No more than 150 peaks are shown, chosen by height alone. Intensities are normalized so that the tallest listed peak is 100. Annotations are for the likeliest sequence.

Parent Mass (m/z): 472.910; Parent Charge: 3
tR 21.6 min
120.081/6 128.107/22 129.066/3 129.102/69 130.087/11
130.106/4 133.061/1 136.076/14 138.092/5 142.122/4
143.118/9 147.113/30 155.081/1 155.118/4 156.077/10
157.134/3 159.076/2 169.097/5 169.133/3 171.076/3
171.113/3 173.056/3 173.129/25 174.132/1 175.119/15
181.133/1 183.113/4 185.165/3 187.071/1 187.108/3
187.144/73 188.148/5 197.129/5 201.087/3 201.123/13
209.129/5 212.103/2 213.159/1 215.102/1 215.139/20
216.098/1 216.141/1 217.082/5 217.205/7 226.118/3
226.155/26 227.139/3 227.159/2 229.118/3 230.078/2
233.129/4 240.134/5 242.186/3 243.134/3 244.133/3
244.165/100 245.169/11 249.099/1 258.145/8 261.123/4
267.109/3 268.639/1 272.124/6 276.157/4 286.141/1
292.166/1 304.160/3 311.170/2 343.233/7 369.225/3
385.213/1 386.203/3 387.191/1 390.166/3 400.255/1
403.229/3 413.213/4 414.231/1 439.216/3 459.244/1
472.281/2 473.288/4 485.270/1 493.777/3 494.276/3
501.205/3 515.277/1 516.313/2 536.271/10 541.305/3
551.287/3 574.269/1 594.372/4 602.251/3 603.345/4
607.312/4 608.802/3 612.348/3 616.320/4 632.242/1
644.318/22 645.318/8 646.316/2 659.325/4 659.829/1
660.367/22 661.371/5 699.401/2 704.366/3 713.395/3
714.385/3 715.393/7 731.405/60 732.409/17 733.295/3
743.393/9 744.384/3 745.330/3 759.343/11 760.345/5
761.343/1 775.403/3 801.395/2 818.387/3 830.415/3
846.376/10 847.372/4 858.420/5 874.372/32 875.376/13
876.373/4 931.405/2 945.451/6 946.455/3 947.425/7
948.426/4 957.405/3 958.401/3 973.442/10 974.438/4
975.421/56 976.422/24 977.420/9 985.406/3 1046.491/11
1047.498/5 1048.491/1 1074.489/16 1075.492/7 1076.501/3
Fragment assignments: y1 +K (147.11); y2 +P (244.17); y3 +V (343.23); y8++ (493.78); y9++ +D (551.29); y10++ +D (608.80); y11++ +T (659.33); b2 +VT (201.12); b8 (945.45); b9 +E (1074.49); y1-H2O (129.10); y1-NH3 (130.09); y2-H2O (226.16); y2-NH3 (227.14); b2-H2O (183.11); a2 (173.13); a9 (1046.49); int(DDNR) (501.21); int(NRML) (515.28); y1-H2O M+1 (130.11); a2 M+1 (174.13); y2-H2O M+1 (227.16); y2 M+1 (245.17); y8++ M+1 (494.28); y11++ M+1 (659.83); b8 M+1 (946.46); a9 M+1 (1047.50); b9 M+1 (1075.49); b9 M+2 (1076.50)
Possible sequences:
* VTDDNRMLEVPK (almost certain, 99%)
Share of listed intensity explained: 33%
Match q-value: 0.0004
Precursor neutral mass: 1415.708 Da
Specificity: one end was not made by the enzyme
Residues the ladder does not order: N5-L8

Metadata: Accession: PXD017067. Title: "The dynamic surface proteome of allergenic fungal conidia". Conditions of this sample: organism: Alternaria alternata; material: resting conidia. Protease used: trypsin. MS instrument: Q Exactive.